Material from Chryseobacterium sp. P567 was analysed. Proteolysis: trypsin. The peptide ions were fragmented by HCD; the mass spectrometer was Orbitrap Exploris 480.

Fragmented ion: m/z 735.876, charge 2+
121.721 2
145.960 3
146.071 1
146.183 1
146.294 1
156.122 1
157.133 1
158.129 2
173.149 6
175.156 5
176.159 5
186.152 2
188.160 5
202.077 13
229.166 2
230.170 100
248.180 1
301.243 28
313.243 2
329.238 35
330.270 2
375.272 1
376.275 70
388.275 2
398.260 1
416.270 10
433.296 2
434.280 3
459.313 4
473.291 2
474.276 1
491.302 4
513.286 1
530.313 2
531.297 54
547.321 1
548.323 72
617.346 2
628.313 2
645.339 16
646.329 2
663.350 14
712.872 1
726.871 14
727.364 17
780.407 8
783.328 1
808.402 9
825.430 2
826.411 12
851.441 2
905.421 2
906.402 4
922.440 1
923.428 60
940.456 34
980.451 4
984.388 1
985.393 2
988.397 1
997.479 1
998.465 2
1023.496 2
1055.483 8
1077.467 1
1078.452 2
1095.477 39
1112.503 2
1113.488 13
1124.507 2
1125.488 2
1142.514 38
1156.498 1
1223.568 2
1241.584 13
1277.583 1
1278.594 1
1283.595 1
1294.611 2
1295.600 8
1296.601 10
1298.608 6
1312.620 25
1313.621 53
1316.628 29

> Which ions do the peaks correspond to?
376.275 = y1 +K(+229.16); 491.302 = y2 +D; 548.323 = y3 +G; 663.350 = y4 +D; 826.411 = y5 +Y; 940.456 = y6 +N; 1055.483 = y7 +D; 1142.514 = y8 +S; 329.238 = b1 +(+229.16)-V; 416.270 = b2 +S; 531.297 = b3 +D; 645.339 = b4 +N; 808.402 = b5 +Y; 923.428 = b6 +D; 980.451 = b7 +G; 1095.477 = b8 +D; 473.291 = y2-18; 474.276 = y2-17; 530.313 = y3-18; 646.329 = y4-17; 922.440 = y6-18; 1124.507 = y8-18; 1125.488 = y8-17; 398.260 = b2-18; 513.286 = b3-18; 628.313 = b4-17; 905.421 = b6-18; 906.402 = b6-17; 1077.467 = b8-18; 1078.452 = b8-17; 301.243 = a1; 388.275 = a2; 617.346 = a4; 780.407 = a5; 726.871 = p-18^2; 727.364 = p-17^2; 230.170 = whole tag

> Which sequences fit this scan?
(+229.16)-VSDNYDGDK(+229.16) - secure, 99%

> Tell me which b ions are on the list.
b1, b2, b3, b4, b5, b6, b7 and b8.